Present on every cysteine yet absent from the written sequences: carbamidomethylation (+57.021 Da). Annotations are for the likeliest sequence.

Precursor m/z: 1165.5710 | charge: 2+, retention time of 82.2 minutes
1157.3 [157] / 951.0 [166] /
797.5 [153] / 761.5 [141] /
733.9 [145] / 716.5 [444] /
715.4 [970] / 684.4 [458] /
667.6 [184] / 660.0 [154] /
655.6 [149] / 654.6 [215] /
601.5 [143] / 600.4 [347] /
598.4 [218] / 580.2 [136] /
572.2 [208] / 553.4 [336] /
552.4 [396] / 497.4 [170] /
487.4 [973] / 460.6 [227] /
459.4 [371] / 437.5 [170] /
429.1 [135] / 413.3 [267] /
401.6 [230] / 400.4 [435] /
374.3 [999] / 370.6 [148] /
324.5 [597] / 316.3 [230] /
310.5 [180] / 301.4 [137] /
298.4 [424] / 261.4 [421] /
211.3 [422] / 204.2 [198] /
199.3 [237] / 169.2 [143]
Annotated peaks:
261.4  b2
310.5  y2
374.3  b3
459.4  a4
487.4  b4
600.4  b5
601.5  b5 13C
684.4  y5
715.4  b6
716.5  b6 13C
797.5  y6
Suggested sequence: YPLIIDPSGQATEFIMNEYK with an M+1 precursor (confidence 70%); alternatively YPLIIDPSGQ(deam)ATEFIMNEYK (confidence 15%)
Either deamidation, or the instrument picked a heavier isotope.

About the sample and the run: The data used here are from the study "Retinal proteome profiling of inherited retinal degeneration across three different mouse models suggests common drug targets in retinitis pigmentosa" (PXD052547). The biological source of the sample is Mus musculus. Experimental condition: material: retina; genotype: RhoP23H/WT heterozygous; health: retinitis pigmentosa model (autosomal dominant). Digestion: trypsin. Note that the data were acquired on Orbitrap Fusion Lumos with HCD fragmentation. Fragments were measured at unit resolution, so match them within 0.5 m/z.